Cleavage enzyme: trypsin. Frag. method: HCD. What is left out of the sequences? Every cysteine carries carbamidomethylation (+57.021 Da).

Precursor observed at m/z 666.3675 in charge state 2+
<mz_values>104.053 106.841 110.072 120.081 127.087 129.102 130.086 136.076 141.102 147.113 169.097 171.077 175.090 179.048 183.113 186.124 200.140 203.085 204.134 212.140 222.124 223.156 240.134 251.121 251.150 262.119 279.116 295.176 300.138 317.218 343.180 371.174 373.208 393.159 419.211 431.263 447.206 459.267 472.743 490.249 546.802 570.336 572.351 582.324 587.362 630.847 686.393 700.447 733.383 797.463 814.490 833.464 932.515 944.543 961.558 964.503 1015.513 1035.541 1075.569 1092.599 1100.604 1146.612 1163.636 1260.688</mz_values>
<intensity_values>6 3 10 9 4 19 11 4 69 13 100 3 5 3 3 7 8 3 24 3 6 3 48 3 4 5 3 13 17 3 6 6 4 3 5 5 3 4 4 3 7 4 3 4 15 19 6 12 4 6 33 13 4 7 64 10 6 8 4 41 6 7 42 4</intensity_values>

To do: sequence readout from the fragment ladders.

Taking the precursor at m/z 666.3675 with its charge of 2+, we get a neutral mass of 1330.720 Da.

Start at 19.018 (water plus a proton) and follow the y series from the C-terminus:
y1 147.113: +128.095 = K
y2 204.134: +57.021 = G
y3 317.218: +113.084 = L/I
y4 431.263: +114.045 = N
y5 587.362: +156.099 = R
y6 700.447: +113.085 = L/I
y7 814.490: +114.043 = N
y8 961.558: +147.068 = F
y9 1092.599: +131.041 = M
y10 1163.636: +71.037 = A
y11 1260.688: +97.052 = P
Last y ion to MH+: 71.04 = A

With a proton (1.007) as the starting point, the b ladder from the N-terminus reads:
b2 169.097: +168.090 = a gap, perhaps A + P
b3 240.134: +71.037 = A
b4 371.174: +131.040 = M
b(n) 1015.513: +644.339 = a gap, not read here
(MH+ - H2O) less the final b ion: 298.20 = a gap, not read here

Match: APAMFNIRNIGK, calculated mass 1330.718 Da. The steps do not tell L from I, so the letters chosen there are not shown by the ladders.

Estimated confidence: almost certain
Assigned peaks: 104.05 -> M immonium; 120.08 -> F immonium; 129.10 -> y1-H2O; 130.09 -> y1-NH3; 141.10 -> a2; 147.11 -> y1; 169.10 -> b2; 175.09 -> AM-CO internal; 186.12 -> y2-H2O; 203.09 -> AM internal; 204.13 -> y2; 212.14 -> a3; 222.12 -> b3-H2O; 240.13 -> b3; 251.12 -> MF-CO internal; 262.12 -> FN internal; 279.12 -> MF internal; 300.14 -> PAM internal; 317.22 -> y3; 343.18 -> a4; 371.17 -> b4; 393.16 -> MFN internal; 431.26 -> y4; 447.21 -> PAMF internal; 546.80 -> y9++; 570.34 -> y5-NH3; 582.32 -> y10++; 587.36 -> y5; 630.85 -> y11++; 700.45 -> y6; 797.46 -> y7-NH3; 814.49 -> y7; 961.56 -> y8; 1015.51 -> b9; 1075.57 -> y9-NH3; 1092.60 -> y9; 1146.61 -> y10-NH3; 1163.64 -> y10; 1260.69 -> y11